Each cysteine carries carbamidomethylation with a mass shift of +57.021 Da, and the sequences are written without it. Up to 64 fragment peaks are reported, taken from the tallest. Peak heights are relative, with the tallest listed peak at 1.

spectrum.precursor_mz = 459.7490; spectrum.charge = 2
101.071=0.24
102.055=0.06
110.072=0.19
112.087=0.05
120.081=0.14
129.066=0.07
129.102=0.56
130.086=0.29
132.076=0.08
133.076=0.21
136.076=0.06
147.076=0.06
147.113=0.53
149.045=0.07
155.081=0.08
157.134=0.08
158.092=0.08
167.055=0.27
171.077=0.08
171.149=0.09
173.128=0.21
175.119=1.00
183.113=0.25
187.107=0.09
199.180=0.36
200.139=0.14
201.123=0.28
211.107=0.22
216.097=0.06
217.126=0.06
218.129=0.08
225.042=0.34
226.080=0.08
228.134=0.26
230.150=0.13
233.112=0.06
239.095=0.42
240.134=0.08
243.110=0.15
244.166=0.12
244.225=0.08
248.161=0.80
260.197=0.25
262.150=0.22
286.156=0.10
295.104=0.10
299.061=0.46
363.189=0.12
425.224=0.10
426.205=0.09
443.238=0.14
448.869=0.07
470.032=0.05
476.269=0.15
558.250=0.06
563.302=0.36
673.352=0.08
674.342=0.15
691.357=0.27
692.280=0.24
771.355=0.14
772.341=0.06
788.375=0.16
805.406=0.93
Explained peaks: 805.406 -> y7, 248.161 -> y2, 129.102 -> y1-H2O, 147.113 -> y1, 563.302 -> y5, 130.086 -> y1-NH3, 691.357 -> y6, 228.134 -> b2, 101.071 -> imm. Q, 211.107 -> b2-NH3, 788.375 -> y7-NH3, 674.342 -> y6-NH3, 476.269 -> y4, 200.139 -> a2, 230.150 -> y2-H2O, 363.189 -> y3, 673.352 -> y6-H2O
Match: INQSLDTK
Certainty: 0.99
PTMs: none
Molecular formula: C38H67N11O15
Mass error: +1.8 ppm
Bond coverage: 7 of 7
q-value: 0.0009

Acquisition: The sample is from Danio rerio. Conditions of this sample: material: larval heads. Protease: trypsin. MS/MS acquired on Q Exactive. Processing: isotope clusters collapsed and converted to charge 1; other peaks left as measured.